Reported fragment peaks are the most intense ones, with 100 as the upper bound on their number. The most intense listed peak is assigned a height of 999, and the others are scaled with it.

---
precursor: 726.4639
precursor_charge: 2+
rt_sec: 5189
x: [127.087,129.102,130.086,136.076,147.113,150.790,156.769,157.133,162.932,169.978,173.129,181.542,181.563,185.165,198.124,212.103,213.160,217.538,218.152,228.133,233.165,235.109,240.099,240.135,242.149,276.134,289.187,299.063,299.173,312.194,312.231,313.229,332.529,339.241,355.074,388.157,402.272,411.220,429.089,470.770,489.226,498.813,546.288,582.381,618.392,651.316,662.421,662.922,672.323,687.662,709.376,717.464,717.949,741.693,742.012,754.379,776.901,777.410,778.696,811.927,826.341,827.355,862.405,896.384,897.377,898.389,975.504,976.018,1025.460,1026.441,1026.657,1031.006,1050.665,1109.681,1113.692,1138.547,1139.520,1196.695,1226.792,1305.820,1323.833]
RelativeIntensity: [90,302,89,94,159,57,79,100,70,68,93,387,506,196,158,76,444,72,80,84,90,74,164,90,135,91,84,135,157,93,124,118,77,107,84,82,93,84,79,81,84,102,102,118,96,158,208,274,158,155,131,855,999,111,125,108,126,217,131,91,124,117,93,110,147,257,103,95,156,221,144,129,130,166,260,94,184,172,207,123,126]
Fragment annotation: {"129.10": "y1-H2O", "130.09": "y1-NH3", "147.11": "y1", "218.15": "y2", "289.19": "y3", "312.19": "int LTP", "339.24": "b3", "402.27": "y4", "582.38": "b11++", "662.42": "y13++", "662.92": "y13++ isotope", "717.46": "p-H2O++", "717.95": "p-NH3++", "1026.66": "y10", "1050.67": "b10", "1113.69": "y11", "1226.79": "y12", "1305.82": "b13", "1323.83": "y13"}
Peptide candidates:
* KPLSSLTPLILAAK, secure
Mods: none | Error: +0.7 ppm | Backbone bonds with an ion: 8 of 13 | Stretches of unproven order: S5-I10

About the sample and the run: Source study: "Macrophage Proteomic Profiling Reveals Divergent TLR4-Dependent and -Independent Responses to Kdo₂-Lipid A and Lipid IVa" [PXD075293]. Species of origin: Mus musculus. Recorded for this sample: strain: immortalized bone-marrow-derived macrophages (iBMDM); material: cells; genotype: wild type; treatment: Pam3CSK4 priming then transfected Kdo2-lipid A (double stimulation); time: 6 h priming then 24 h transfection. Protease for the digest: trypsin. Fragmentation by HCD; spectra measured on LTQ Orbitrap Elite.